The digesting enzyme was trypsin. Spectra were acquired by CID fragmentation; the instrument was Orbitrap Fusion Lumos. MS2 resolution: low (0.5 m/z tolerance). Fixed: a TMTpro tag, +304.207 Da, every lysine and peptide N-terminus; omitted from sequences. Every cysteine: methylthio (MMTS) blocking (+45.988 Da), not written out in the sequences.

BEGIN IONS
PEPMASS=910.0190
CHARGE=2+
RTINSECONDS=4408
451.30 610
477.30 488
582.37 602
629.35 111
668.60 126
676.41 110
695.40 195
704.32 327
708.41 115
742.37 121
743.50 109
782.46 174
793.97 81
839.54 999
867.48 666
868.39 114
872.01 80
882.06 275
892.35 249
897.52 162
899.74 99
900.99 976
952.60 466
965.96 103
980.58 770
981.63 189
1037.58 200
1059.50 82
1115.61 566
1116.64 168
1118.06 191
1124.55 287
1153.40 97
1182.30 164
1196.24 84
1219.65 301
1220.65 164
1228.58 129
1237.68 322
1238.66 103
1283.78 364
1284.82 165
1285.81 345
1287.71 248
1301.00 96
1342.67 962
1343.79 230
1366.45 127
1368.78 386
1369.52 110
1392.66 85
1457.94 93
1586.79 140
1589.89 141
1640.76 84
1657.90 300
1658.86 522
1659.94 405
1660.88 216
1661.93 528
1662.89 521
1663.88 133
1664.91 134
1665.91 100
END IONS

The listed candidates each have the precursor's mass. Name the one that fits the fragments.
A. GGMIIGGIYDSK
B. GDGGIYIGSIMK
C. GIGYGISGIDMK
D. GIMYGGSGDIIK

B, which is GDGGIYIGSIMK.

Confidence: firm
Assigned peaks:
- y1, 451.30
- y2, 582.37
- y3, 695.40
- y4, 782.46
- y5, 839.54
- y6, 952.60
- y7, 1115.61
- y9, 1285.81
- y10, 1342.67
- y11, 1457.94
- b2, 477.30
- b5, 704.32
- b6, 867.48
- b7, 980.58
- b8, 1037.58
- b9, 1124.55
- b10, 1237.68
- b11, 1368.78
- b10-H2O, 1219.65
- a5, 676.41
- prec-H2O^2+, 900.99
- b6 M+1, 868.39
- b7 M+1, 981.63
- y7 M+1, 1116.64
- b10-H2O M+1, 1220.65
- b10 M+1, 1238.66
- y10 M+1, 1343.79